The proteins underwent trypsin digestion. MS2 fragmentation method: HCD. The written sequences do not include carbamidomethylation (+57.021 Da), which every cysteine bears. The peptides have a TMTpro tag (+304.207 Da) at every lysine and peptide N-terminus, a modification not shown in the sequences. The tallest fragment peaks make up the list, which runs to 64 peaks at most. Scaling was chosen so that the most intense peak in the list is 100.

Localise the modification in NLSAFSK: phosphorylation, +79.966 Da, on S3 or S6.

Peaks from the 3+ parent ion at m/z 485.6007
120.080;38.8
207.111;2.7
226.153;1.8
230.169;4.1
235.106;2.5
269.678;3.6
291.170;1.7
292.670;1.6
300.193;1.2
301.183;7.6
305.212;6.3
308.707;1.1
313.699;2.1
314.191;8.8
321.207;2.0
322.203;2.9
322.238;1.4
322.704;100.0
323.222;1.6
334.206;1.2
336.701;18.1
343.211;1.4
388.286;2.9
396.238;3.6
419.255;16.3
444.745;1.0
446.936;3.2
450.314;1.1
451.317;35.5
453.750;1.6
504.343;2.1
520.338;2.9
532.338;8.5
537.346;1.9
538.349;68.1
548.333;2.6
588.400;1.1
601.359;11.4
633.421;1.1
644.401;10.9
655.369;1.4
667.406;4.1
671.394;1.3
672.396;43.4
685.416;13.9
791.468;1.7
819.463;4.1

Fits S3, not S6: y2^2+ at 269.678, y2 at 538.349 and y3 at 685.416. The modification sits at S3, so the peptide is NLS[+79.9663]AFSK.

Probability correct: 99%
Peak annotations: 451.317 = y1; 538.349 = y2; 269.678 = y2^2+; 685.416 = y3; 343.211 = y3^2+; 419.255 = b1; 532.338 = b2; 520.338 = y2-H2O; 667.406 = y3-H2O; 334.206 = y3-H2O^2+; 601.359 = b3-H3PO4; 672.396 = b4-H3PO4; 819.463 = b5-H3PO4; 504.343 = a2; 207.111 = FS-CO internal; 235.106 = FS internal; 120.080 = immonium F; 305.212 = tag ion